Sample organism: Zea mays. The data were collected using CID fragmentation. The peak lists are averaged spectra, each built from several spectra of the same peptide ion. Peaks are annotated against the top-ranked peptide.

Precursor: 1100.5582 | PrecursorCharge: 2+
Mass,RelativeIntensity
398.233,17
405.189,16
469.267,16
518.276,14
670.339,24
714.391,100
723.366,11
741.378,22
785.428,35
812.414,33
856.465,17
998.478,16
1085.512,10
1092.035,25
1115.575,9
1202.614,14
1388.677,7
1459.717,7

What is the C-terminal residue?
K, lysine.

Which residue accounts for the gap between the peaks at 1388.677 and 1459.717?
They sit 71.040 apart, and that matches alanine (A) (residue mass 71.037).

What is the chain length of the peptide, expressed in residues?
A total of 24 residues.

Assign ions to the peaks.
- 405.189: y3 +EEK
- 518.276: y4 +L
- 714.391: y6 +PV
- 785.428: y7 +A
- 856.465: y8 +A
- 1115.575: y11 +STA
- 1202.614: y12 +S
- 1388.677: y14 +GE
- 1459.717: y15 +A
- 398.233: b5
- 469.267: b6 +A
- 670.339: b8 +NS
- 741.378: b9 +A
- 812.414: b10 +A
- 998.478: b12 +GE
- 1085.512: b13 +S
- 723.366: b9-H2O
- 1092.035: parent-NH3^2

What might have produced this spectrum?
1. ALAAAANSAAGESSTAAAPVLEEK	confident

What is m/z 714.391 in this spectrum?
At m/z 714.391 the ion is y6, which denotes the last 6 residues (PVLEEK), charge 1+.